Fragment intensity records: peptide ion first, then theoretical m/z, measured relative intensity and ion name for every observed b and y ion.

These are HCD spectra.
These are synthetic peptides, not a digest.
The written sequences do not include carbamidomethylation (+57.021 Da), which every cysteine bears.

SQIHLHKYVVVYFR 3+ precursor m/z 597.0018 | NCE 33
1323.757[4.0] "y10"; 1210.673[15.0] "y9"; 1073.614[15.0] "y8"; 1007.542[2.0] "b8"; 945.519[60.0] "y7";
844.479[8.0] "b7"; 787.454[27.0] "y12^2"; 782.456[62.0] "y6"; 734.409[3.0] "b12^2"; 730.912[22.0] "y11^2";
716.384[14.0] "b6"; 683.388[100.0] "y5"; 662.382[10.0] "y10^2"; 652.877[2.0] "b11^2"; 605.840[16.0] "y9^2";
603.343[13.0] "b10^2"; 584.319[70.0] "y4"; 579.325[21.0] "b5"; 553.809[24.0] "b9^2"; 537.311[9.0] "y8^2";
504.275[38.0] "b8^2"; 485.251[36.0] "y3"; 466.241[22.0] "b4"; 422.743[30.0] "b7^2"; 358.696[1.0] "b6^2";
329.182[8.0] "b3"; 322.187[7.0] "y2"; 243.129[1.0] "y3^2"; 216.098[93.0] "b2"; 175.119[36.0] "y1"

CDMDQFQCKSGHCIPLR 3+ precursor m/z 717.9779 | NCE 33
1355.667[4.0] "y11"; 1227.609[12.0] "y10"; 1067.578[17.0] "y9"; 996.448[18.0] "y16^2"; 939.483[71.0] "y8";
938.934[44.0] "y15^2"; 873.414[49.0] "y14^2"; 852.451[30.0] "y7"; 815.901[28.0] "y13^2"; 795.429[16.0] "y6";
751.871[57.0] "y12^2"; 678.337[15.0] "y11^2"; 658.370[40.0] "y5"; 650.191[4.0] "b5"; 614.308[29.0] "y10^2";
534.293[11.0] "y9^2"; 522.132[21.0] "b4"; 498.340[17.0] "y4"; 470.245[5.0] "y8^2"; 407.105[22.0] "b3";
398.218[12.0] "y6^2"; 385.256[100.0] "y3"; 276.065[79.0] "b2"; 175.119[50.0] "y1"

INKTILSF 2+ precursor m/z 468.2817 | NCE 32
822.472[20.0] "y7"; 770.477[2.0] "b7"; 708.429[13.0] "y6"; 683.445[9.0] "b6"; 580.334[2.0] "y5";
570.361[19.0] "b5"; 457.277[15.0] "b4"; 366.202[3.0] "y3"; 356.229[9.0] "b3"; 253.118[57.0] "y2";
228.134[8.0] "b2"; 166.086[100.0] "y1"

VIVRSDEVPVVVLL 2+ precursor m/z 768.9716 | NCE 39
1292.757[7.0] "b12"; 1193.689[33.0] "b11"; 1094.620[61.0] "b10"; 995.552[3.0] "b9"; 898.499[100.0] "b8";
799.431[49.0] "b7"; 670.388[16.0] "b6"; 547.814[2.0] "b10^2"; 498.280[22.0] "b9^2"; 468.329[2.0] "b4";
449.753[6.0] "b8^2"; 400.219[4.0] "b7^2"; 312.228[2.0] "b3"; 245.186[17.0] "y2"; 213.160[12.0] "b2";
132.102[2.0] "y1"

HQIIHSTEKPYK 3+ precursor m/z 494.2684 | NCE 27
1102.589[2.0] "y9"; 1074.569[4.0] "b9"; 989.505[6.0] "y8"; 946.474[5.0] "b8"; 852.446[62.0] "y7";
765.414[26.0] "y6"; 716.384[1.0] "b6"; 672.370[45.0] "y11^2"; 667.846[32.0] "b11^2"; 664.366[30.0] "y5";
629.352[14.0] "b5"; 608.340[29.0] "y10^2"; 586.315[7.0] "b10^2"; 551.798[8.0] "y9^2"; 537.788[16.0] "b9^2";
535.324[14.0] "y4"; 495.256[36.0] "y8^2"; 492.293[83.0] "b4"; 473.741[14.0] "b8^2"; 426.727[27.0] "y7^2";
409.219[7.0] "b7^2"; 407.229[29.0] "y3"; 383.211[3.0] "y6^2"; 379.209[22.0] "b3"; 358.696[39.0] "b6^2";
315.180[100.0] "b5^2"; 310.176[5.0] "y2"; 266.125[32.0] "b2"; 147.113[25.0] "y1"

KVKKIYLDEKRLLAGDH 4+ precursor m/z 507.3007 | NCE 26
835.965[11.1] "y14^2"; 771.917[11.1] "y13^2"; 715.375[27.8] "y12^2"; 633.844[55.6] "y11^2"; 633.367[50.0] "y16^3";
625.330[16.7] "y6"; 624.375[38.9] "b16^3"; 600.344[33.3] "y15^3"; 577.302[44.4] "y10^2"; 559.334[16.7] "b9^2";
557.646[11.1] "y14^3"; 519.788[22.2] "y9^2"; 514.947[11.1] "y13^3"; 484.361[5.6] "b4"; 477.253[16.7] "y12^3";
455.267[27.8] "y8^2"; 437.300[11.1] "b7^2"; 422.898[5.6] "y11^3"; 385.204[5.6] "y10^3"; 380.758[11.1] "b6^2";
346.861[5.6] "y9^3"; 299.226[5.6] "b5^2"; 156.077[100.0] "y1"

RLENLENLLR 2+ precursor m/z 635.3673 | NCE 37
1113.626[22.7] "y9"; 1095.616[9.1] "b9"; 1000.542[18.2] "y8"; 982.532[22.7] "b8"; 871.500[18.2] "y7";
869.448[45.5] "b7"; 757.457[9.1] "y6"; 755.405[31.8] "b6"; 644.373[9.1] "y5"; 626.362[31.8] "b5";
515.330[22.7] "y4"; 513.278[18.2] "b4"; 401.287[4.5] "y3"; 399.235[13.6] "b3"; 288.203[9.1] "y2";
175.119[100.0] "y1"

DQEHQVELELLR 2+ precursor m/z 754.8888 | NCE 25
1334.659[6.0] "b11"; 1265.685[7.0] "y10"; 1221.575[6.0] "b10"; 1136.642[20.0] "y9"; 1108.491[11.0] "b9";
999.583[58.0] "y8"; 979.448[8.0] "b8"; 871.525[61.0] "y7"; 866.364[15.0] "b7"; 772.456[50.0] "y6";
737.321[39.0] "b6"; 697.375[62.0] "y11^2"; 643.414[24.0] "y5"; 638.253[47.0] "b5"; 633.346[50.0] "y10^2";
568.825[100.0] "y9^2"; 554.749[2.0] "b9^2"; 530.330[14.0] "y4"; 510.194[49.0] "b4"; 401.287[21.0] "y3";
373.135[12.0] "b3"; 288.203[7.0] "y2"; 244.093[22.0] "b2"; 175.119[24.0] "y1"

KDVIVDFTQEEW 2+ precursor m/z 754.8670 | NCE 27
1304.637[40.0] "b11"; 1175.594[40.0] "b10"; 1053.452[3.0] "y8"; 1046.552[28.0] "b9"; 954.384[4.0] "y7";
918.493[21.0] "b8"; 839.357[4.0] "y6"; 817.445[31.0] "b7"; 692.289[10.0] "y5"; 670.377[28.0] "b6";
652.822[2.0] "b11^2"; 591.241[9.0] "y4"; 588.301[14.0] "b10^2"; 555.350[72.0] "b5"; 523.779[3.0] "b9^2";
463.182[7.0] "y3"; 459.750[5.0] "b8^2"; 456.282[38.0] "b4"; 409.226[2.0] "b7^2"; 343.198[22.0] "b3";
334.140[20.0] "y2"; 244.129[13.0] "b2"; 205.097[100.0] "y1"

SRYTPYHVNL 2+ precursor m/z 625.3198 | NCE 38
905.426[11.0] "b7"; 768.367[100.0] "b6"; 605.304[1.0] "b5"; 559.773[1.0] "b9^2"; 508.251[12.0] "b4";
502.751[2.0] "b8^2"; 482.272[1.0] "y4"; 453.217[19.0] "b7^2"; 407.204[1.0] "b3"; 303.156[4.0] "b5^2";
246.145[3.0] "y2"; 244.140[3.0] "b2"